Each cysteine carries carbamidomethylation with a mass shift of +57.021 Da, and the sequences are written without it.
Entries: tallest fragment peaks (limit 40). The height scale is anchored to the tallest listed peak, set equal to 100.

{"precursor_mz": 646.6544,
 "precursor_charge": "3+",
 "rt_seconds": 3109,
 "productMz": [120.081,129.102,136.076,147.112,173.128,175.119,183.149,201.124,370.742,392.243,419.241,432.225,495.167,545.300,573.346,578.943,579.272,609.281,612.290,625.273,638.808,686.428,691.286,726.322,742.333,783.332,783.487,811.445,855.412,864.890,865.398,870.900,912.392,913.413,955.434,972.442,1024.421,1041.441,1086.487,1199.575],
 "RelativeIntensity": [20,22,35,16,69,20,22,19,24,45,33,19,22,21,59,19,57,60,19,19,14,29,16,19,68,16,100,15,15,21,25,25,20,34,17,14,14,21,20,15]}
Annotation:
mz,ion
175.119,y1 +R
573.346,y4 +NK[+43.0058]L
686.428,y5 +L
783.487,y6 +P
392.243,y6 2+
625.273,b5
726.322,b6 +T
783.332,b7 +G
912.392,b8 +E
1041.441,b9 +E
495.167,b4-NH3
Putative peptide: QHMDITGEENPLNK[+43.0058]LR
Estimated confidence: highly likely, 90%
Modified residues: carbamylation on K14; Elemental formula: C80H132N26O28S; Matched intensity: 32%; Cleavages seen: 9 of 15; Organism: Homo sapiens; Stretches of unproven order: Q1-I5, N13-L15

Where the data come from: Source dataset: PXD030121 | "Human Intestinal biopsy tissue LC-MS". The sample is from Homo sapiens. Proteomic analysis of colon biopsy tissue from ulcerative colitis patients, comparing responders and non-responders to infliximab, and severe versus mild disease without infliximab history. The aim is to identify candidate drug targets and predictors of non-response to infliximab. Sample details: material: colon biopsy tissue; clinical group: severe ulcerative colitis; treatment: none (no infliximab history). Proteolytic enzyme: trypsin. Acquired on Orbitrap Exploris 480 with HCD.